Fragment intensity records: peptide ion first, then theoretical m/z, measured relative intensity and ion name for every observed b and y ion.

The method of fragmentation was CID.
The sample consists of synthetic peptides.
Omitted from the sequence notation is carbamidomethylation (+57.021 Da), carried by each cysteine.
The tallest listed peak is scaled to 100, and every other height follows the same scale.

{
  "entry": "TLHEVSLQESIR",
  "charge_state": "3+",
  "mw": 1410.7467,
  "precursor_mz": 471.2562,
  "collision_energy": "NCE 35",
  "mz": [175.119, 215.139, 241.124, 252.642, 288.203, 290.658, 316.672, 334.174, 352.198, 373.214, 375.235, 390.716, 416.730, 454.745, 481.241, 504.278, 519.267, 562.783, 580.309, 599.315, 619.325, 632.336, 667.341, 745.420, 780.425, 908.484],
  "intensity": [7, 1, 2, 2, 6, 1, 29, 2, 4, 17, 36, 26, 7, 64, 2, 100, 17, 4, 14, 4, 1, 52, 46, 2, 14, 3],
  "ion": ["y1", "b2", "b4++", "y4++", "y2", "b5++", "y5++", "b6++", "b3", "y6++", "y3", "b7++", "y7++", "b8++", "b4", "y4", "b9++", "b10++", "b5", "y10++", "b11++", "y5", "b6", "y6", "b7", "b8"]
}

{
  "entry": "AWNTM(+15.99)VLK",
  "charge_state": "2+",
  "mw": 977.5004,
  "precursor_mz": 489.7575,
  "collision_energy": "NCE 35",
  "mz": [147.113, 258.124, 260.197, 359.265, 372.167, 454.239, 473.214, 506.301, 607.348, 620.250, 719.318, 721.391, 832.402],
  "intensity": [4, 45, 5, 4, 4, 12, 2, 4, 16, 2, 4, 100, 16],
  "ion": ["y1", "b2", "y2", "y3", "b3", "y7++", "b4", "y4", "y5", "b5", "b6", "y6", "b7"]
}

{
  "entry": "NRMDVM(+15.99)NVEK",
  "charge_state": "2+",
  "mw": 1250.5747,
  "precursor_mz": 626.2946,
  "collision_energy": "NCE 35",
  "mz": [276.155, 439.186, 488.721, 489.267, 517.219, 553.242, 569.273, 616.287, 735.371, 763.323, 877.365, 976.434, 981.438, 1105.476],
  "intensity": [25, 25, 25, 38, 100, 25, 12, 25, 75, 38, 38, 62, 12, 75],
  "ion": ["y2", "b7++", "b8++", "y4", "b4", "b9++", "y9++", "b5", "y6", "b6", "b7", "b8", "y8", "b9"]
}

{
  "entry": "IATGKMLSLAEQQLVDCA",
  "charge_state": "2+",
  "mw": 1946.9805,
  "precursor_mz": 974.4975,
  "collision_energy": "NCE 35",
  "mz": [365.113, 458.270, 464.181, 471.293, 558.310, 577.265, 602.333, 622.339, 686.369, 705.324, 715.417, 742.911, 792.445, 802.449, 803.402, 831.913, 833.382, 849.958, 882.437, 915.533, 917.956, 929.974, 962.425, 986.570, 1033.462, 1115.613, 1146.546, 1233.578, 1243.672, 1346.662, 1371.730, 1484.814, 1583.883, 1698.909],
  "intensity": [16, 2, 13, 3, 2, 16, 2, 2, 12, 17, 2, 28, 27, 38, 11, 6, 41, 24, 29, 94, 7, 100, 32, 27, 57, 56, 25, 4, 28, 3, 23, 30, 48, 8],
  "ion": ["y3", "b9++", "y4", "b5", "b11++", "y5", "b6", "b12++", "b13++", "y6", "b7", "b14++", "b15++", "b8", "y14++", "y15++", "y7", "b16++", "y16++", "b9", "y17++", "b17++", "y8", "b10", "y9", "b11", "y10", "y11", "b12", "y12", "b13", "b14", "b15", "b16"]
}

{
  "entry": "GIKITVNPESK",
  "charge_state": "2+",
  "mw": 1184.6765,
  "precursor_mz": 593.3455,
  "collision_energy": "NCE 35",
  "mz": [234.145, 299.208, 363.187, 412.292, 444.245, 460.240, 508.293, 513.340, 520.293, 564.835, 574.283, 612.408, 673.352, 726.451, 774.399, 887.483, 952.546, 1015.578, 1039.578],
  "intensity": [7, 5, 1, 34, 2, 14, 57, 10, 5, 6, 25, 7, 20, 13, 100, 74, 13, 5, 5],
  "ion": ["y2", "b3", "y3", "b4", "y8++", "y4", "y9++", "b5", "b10++", "y10++", "y5", "b6", "y6", "b7", "y7", "y8", "b9", "y9", "b10"]
}

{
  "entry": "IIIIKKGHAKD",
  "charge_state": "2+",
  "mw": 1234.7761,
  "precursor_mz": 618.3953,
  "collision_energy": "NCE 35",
  "mz": [227.175, 262.140, 333.177, 340.259, 383.781, 448.769, 452.311, 453.344, 470.236, 487.829, 505.311, 527.257, 551.877, 561.853, 655.352, 709.533, 766.555, 783.447, 896.531, 903.614, 974.651, 1009.615],
  "intensity": [20, 2, 3, 15, 1, 4, 1, 5, 3, 8, 48, 11, 100, 15, 14, 3, 3, 24, 23, 4, 6, 17],
  "ion": ["b2", "y2", "y3", "b3", "b7++", "y8++", "b8++", "b4", "y4", "b9++", "y9++", "y5", "b10++", "y10++", "y6", "b6", "b7", "y7", "y8", "b8", "b9", "y9"]
}

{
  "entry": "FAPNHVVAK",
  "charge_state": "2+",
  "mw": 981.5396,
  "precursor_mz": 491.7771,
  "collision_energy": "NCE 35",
  "mz": [218.150, 219.113, 317.218, 382.724, 416.287, 418.243, 553.346, 667.389, 764.441, 765.404, 836.441],
  "intensity": [1, 6, 1, 100, 1, 6, 2, 2, 23, 9, 2],
  "ion": ["y2", "b2", "y3", "y7++", "y4", "y8++", "y5", "y6", "y7", "b7", "b8"]
}

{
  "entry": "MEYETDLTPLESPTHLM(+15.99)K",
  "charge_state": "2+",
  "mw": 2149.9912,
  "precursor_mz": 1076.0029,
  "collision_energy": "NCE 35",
  "mz": [407.232, 424.154, 536.279, 544.291, 553.196, 584.805, 635.329, 645.339, 654.244, 742.392, 749.385, 769.271, 799.908, 829.424, 864.430, 872.890, 882.355, 929.432, 945.961, 958.466, 983.403, 1002.950, 1010.483, 1168.603, 1193.539, 1269.651, 1322.582, 1382.735, 1409.614, 1497.762, 1506.667, 1598.809, 1607.714, 1727.852, 1744.773, 1857.858],
  "intensity": [2, 2, 1, 5, 5, 2, 1, 1, 4, 11, 2, 8, 8, 20, 9, 5, 9, 34, 6, 9, 21, 5, 6, 100, 4, 34, 9, 19, 3, 7, 2, 8, 2, 2, 4, 2],
  "ion": ["y3", "b3", "y9++", "y4", "b4", "y10++", "y11++", "y5", "b5", "y6", "y13++", "b6", "y14++", "y7", "y15++", "b15++", "b7", "b16++", "y16++", "y8", "b8", "b17++", "y17++", "y10", "b10", "y11", "b11", "y12", "b12", "y13", "b13", "y14", "b14", "y15", "b15", "b16"]
}

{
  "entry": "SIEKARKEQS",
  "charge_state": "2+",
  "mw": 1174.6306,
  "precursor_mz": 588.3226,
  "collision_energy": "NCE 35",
  "mz": [201.123, 234.108, 330.166, 407.251, 423.743, 458.261, 471.772, 488.265, 491.246, 529.298, 535.801, 544.807, 647.347, 685.399, 718.384, 813.494, 846.479, 942.537, 975.522],
  "intensity": [10, 4, 4, 6, 17, 2, 6, 31, 12, 2, 100, 18, 7, 4, 28, 15, 12, 11, 16],
  "ion": ["b2", "y2", "b3", "b7++", "y7++", "b4", "b8++", "y8++", "y4", "b5", "b9++", "y9++", "y5", "b6", "y6", "b7", "y7", "b8", "y8"]
}

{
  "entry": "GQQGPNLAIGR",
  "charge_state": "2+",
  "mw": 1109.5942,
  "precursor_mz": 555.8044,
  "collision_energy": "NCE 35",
  "mz": [175.119, 186.087, 232.140, 314.146, 345.224, 371.167, 416.262, 463.264, 527.294, 529.346, 582.263, 643.389, 695.347, 740.441, 766.384, 797.463, 879.468, 925.521, 936.490],
  "intensity": [2, 16, 38, 17, 26, 12, 35, 100, 1, 9, 3, 1, 10, 41, 9, 99, 29, 45, 3],
  "ion": ["y1", "b2", "y2", "b3", "y3", "b4", "y4", "y9++", "y10++", "y5", "b6", "y6", "b7", "y7", "b8", "y8", "b9", "y9", "b10"]
}

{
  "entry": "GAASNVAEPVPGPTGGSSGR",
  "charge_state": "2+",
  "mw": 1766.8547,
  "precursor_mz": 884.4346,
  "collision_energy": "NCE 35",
  "mz": [500.246, 520.247, 571.283, 684.349, 700.326, 718.348, 741.371, 775.369, 784.887, 797.379, 820.405, 872.422, 896.447, 971.490, 993.500, 1050.521, 1068.543, 1197.586, 1248.622, 1268.623, 1367.691, 1449.697],
  "intensity": [6, 3, 3, 3, 20, 3, 1, 3, 1, 2, 2, 100, 25, 2, 2, 4, 86, 23, 2, 24, 3, 1],
  "ion": ["b6", "y6", "b7", "y15++", "b8", "y8", "y16++", "y9", "y17++", "b9", "y18++", "y10", "b10", "y11", "b11", "b12", "y12", "y13", "b14", "y14", "y15", "b17"]
}